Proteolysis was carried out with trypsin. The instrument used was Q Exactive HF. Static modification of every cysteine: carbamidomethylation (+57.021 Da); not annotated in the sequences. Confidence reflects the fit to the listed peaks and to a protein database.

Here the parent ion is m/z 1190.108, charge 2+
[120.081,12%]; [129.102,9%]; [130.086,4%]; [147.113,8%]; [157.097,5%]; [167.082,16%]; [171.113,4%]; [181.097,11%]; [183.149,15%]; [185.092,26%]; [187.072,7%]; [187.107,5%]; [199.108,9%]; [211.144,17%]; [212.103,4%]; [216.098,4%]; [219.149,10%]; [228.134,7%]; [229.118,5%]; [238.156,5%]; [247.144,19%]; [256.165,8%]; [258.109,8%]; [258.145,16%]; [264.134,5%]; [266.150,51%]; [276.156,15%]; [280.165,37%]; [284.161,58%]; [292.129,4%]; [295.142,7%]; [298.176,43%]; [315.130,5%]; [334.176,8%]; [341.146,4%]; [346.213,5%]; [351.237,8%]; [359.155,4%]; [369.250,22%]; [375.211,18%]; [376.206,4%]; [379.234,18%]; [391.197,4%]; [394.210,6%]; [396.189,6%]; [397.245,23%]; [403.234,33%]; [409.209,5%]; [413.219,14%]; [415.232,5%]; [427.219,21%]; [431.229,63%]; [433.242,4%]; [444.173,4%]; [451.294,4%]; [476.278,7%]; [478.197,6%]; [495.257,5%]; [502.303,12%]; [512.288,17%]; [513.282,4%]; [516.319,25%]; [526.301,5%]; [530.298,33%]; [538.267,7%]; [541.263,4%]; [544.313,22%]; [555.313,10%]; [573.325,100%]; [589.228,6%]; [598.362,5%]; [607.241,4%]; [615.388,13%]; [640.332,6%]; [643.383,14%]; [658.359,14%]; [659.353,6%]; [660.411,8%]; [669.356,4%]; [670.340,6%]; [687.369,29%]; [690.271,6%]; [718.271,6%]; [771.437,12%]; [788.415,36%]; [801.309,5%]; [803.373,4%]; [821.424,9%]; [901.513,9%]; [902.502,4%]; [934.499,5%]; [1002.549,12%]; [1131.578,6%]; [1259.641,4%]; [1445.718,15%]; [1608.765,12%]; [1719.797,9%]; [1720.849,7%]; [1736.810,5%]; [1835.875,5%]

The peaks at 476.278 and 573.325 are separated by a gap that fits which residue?
Here the gap is 97.047, a match for proline (P) with its residue mass of 97.053.

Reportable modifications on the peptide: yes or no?
None.

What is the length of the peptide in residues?
It has 21 residues.

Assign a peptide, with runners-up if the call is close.
IPSVFVQYGEQETITNPTVEK (near certain, 99%)

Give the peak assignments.
120.08 is F immonium, 129.10 is y1-H2O, 130.09 is y1-NH3, 147.11 is y1, 157.10 is internal PS-CO, 167.08 is internal PS-H2O, 171.11 is internal PT-CO, 181.10 is internal PT-H2O, 183.15 is a2, 185.09 is internal PS, 187.07 is internal GE, 187.11 is internal SV, 199.11 is internal PT, 211.14 is b2, 212.10 is internal NP, 216.10 is internal TN, 219.15 is internal VF-CO, 228.13 is internal VQ, 229.12 is internal VE, 247.14 is internal VF, 258.11 is internal EQ, 258.15 is y2-H2O, 264.13 is internal QY-CO, 266.15 is internal PSV-H2O, 276.16 is y2, 280.17 is b3-H2O, 284.16 is internal PSV, 292.13 is internal QY, 298.18 is b3, 315.13 is internal GEQ, 334.18 is internal SVF, 341.15 is internal QET-H2O, 346.21 is internal VFV, 359.16 is internal QET, 369.25 is a4, 379.23 is b4-H2O, 391.20 is internal VQY, 397.25 is b4, 427.22 is internal PTVE, 431.23 is internal PSVF, 433.24 is internal SVFV, 444.17 is internal GEQE, 476.28 is y4, 478.20 is internal QYGE, 516.32 is a5, 526.30 is b5-H2O, 530.30 is internal PSVFV, 538.27 is internal FVQY, 544.31 is b5, 555.31 is y5-H2O, 573.33 is y5, 615.39 is a6, 643.38 is b6, 658.36 is internal PSVFVQ, 669.36 is y6-H2O, 670.34 is y6-NH3, 687.37 is y6, 771.44 is b7, 788.42 is y7, 901.51 is y8, 934.50 is b8, 1002.55 is y9, 1131.58 is y10, 1259.64 is y11, 1445.72 is y13, 1608.77 is y14, 1719.80 is y15-NH3, 1736.81 is y15, 1835.88 is y16

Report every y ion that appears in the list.
y1, y2, y4, y5, y6, y7, y8, y9, y10, y11, y13, y14, y15 and y16.

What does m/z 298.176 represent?
m/z 298.176 is labelled b3, which refers to the first 3 residues (IPS), charge 1+.

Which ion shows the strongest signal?
m/z 573.325 corresponds to y5, i.e. the last 5 residues (PTVEK), charge 1+.